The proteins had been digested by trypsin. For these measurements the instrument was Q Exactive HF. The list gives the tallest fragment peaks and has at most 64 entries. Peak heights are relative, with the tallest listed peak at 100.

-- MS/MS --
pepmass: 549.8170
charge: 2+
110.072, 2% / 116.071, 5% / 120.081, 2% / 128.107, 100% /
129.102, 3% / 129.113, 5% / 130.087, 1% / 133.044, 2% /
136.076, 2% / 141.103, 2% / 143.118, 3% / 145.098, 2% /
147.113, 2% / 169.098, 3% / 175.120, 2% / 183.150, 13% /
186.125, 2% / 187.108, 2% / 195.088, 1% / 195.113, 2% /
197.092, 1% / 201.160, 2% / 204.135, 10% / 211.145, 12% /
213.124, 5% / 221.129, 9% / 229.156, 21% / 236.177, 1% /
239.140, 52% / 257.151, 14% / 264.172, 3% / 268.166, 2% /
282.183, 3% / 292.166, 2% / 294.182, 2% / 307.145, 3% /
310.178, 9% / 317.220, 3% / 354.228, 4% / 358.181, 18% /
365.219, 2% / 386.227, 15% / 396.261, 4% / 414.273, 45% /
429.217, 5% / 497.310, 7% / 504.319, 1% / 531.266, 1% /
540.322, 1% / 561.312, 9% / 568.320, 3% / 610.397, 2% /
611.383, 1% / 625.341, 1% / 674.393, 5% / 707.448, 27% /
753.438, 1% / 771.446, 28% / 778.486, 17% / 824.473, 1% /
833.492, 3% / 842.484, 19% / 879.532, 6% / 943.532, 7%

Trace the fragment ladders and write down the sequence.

The precursor ion at m/z 549.8170 carries charge 2+, so its neutral mass is 1097.619 Da.

y series, read from the C-terminus, beginning at water plus a proton (19.018):
y1 147.113: +128.095 = K
y2 204.135: +57.022 = G
y3 317.220: +113.085 = L/I
y4 414.273: +97.053 = P
y5 561.312: +147.039 = M(+15.99)
y6 674.393: +113.081 = L/I
y7 771.446: +97.053 = P
y8 842.484: +71.038 = A
y9 943.532: +101.048 = T
From the end of the y ladder to the whole peptide (MH+): 155.09 = L/I with the terminal +42.01

It matches [Acetyl]-ITAPLM[Oxidation]PLGK, which is 1097.615 Da by calculation. Telling L from I takes more than these masses.

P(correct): 85%
Ion assignments: 128.11 -> a1 | 129.10 -> y1-H2O | 130.09 -> y1-NH3 | 141.10 -> AP-CO internal | 147.11 -> y1 | 169.10 -> AP internal | 183.15 -> PL-CO internal | 186.13 -> y2-H2O | 187.11 -> y2-NH3 | 204.14 -> y2 | 211.15 -> PL internal | 229.16 -> a2 | 239.14 -> b2-H2O | 257.15 -> b2 | 268.17 -> PLG internal | 282.18 -> APL internal | 310.18 -> b3-H2O | 317.22 -> y3 | 354.23 -> y7-CH4SO^2+ | 358.18 -> PLM[Oxidation] internal | 386.23 -> y7^2+ | 396.26 -> y4-H2O | 414.27 -> y4 | 429.22 -> APLM[Oxidation] internal | 497.31 -> y5-CH4SO | 561.31 -> y5 | 568.32 -> PLM[Oxidation]PL internal | 610.40 -> y6-CH4SO | 625.34 -> PLM[Oxidation]PLG internal | 674.39 -> y6 | 707.45 -> y7-CH4SO | 771.45 -> y7 | 778.49 -> y8-CH4SO | 842.48 -> y8 | 879.53 -> y9-CH4SO | 943.53 -> y9